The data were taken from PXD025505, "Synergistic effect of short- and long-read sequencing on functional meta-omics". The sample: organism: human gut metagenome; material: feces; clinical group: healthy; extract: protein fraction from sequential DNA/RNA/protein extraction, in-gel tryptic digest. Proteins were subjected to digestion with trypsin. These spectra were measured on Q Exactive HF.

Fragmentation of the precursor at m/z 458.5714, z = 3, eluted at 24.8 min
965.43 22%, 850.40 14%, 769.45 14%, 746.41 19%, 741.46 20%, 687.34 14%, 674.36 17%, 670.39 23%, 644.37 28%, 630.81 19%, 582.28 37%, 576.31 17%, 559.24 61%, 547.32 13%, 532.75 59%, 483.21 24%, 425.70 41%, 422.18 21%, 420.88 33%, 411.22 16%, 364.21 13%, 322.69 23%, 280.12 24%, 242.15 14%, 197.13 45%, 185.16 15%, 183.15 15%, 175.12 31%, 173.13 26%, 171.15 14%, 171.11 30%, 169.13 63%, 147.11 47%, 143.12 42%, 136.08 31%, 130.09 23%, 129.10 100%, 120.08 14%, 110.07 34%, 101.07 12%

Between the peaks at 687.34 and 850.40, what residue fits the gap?
The peaks are 163.06 apart, matching tyrosine (Y) with residue mass 163.06.

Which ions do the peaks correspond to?
m/z 175.12: y1 +R
m/z 422.18: y3 +C[Carbamidomethyl]S
m/z 559.24: y4 +H
m/z 280.12: y4(2+)
m/z 687.34: y5 +K
m/z 850.40: y6 +Y
m/z 425.70: y6(2+)
m/z 965.43: y7 +D
m/z 483.21: y7(2+)
m/z 532.75: y8(2+) +V
m/z 582.28: y9(2+) +V
m/z 630.81: y10(2+) +P
m/z 420.88: y10(3+)
m/z 183.15: a2
m/z 411.22: PVVD internal
m/z 110.07: imm. H
m/z 136.08: imm. Y

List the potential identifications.
LPVVDYKHC[Carbamidomethyl]SR
Match confidence: very strong